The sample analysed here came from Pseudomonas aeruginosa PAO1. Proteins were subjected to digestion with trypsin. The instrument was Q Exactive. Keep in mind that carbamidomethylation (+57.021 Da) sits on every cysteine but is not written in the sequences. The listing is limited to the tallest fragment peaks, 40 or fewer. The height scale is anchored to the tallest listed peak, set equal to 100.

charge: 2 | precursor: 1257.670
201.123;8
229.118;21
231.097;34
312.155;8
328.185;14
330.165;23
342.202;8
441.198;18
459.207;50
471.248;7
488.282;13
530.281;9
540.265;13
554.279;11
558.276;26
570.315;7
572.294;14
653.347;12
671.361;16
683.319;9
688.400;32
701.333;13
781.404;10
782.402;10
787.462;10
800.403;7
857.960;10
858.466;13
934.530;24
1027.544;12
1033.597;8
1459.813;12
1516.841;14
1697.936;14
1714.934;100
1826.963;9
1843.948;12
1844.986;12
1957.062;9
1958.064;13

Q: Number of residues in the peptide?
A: 23 residues.

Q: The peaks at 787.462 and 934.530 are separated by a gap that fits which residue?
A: Spacing 147.068 -> phenylalanine (F), residue mass 147.068.

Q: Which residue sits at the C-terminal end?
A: That is lysine (K).

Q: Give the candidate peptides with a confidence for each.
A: {"TEVEVLEPTGPDTLVFVTVNQVK": "99%"}

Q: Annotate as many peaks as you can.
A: 201.12 -> internal VT, 229.12 -> internal EV, 231.10 -> b2, 312.16 -> b3-H2O, 328.19 -> internal VEV, 330.17 -> b3, 342.20 -> internal EVL, 441.20 -> b4-H2O, 459.21 -> b4, 488.28 -> y4, 530.28 -> a5, 540.27 -> b5-H2O, 558.28 -> b5, 570.32 -> y5-NH3, 653.35 -> b6-H2O, 671.36 -> b6, 688.40 -> y6, 782.40 -> b7-H2O, 787.46 -> y7, 800.40 -> b7, 857.96 -> y16(2+), 858.47 -> y16(2+) 13C, 934.53 -> y8, 1033.60 -> y9, 1459.81 -> y13, 1516.84 -> y14, 1714.93 -> y16, 1957.06 -> y18, 1958.06 -> y18 13C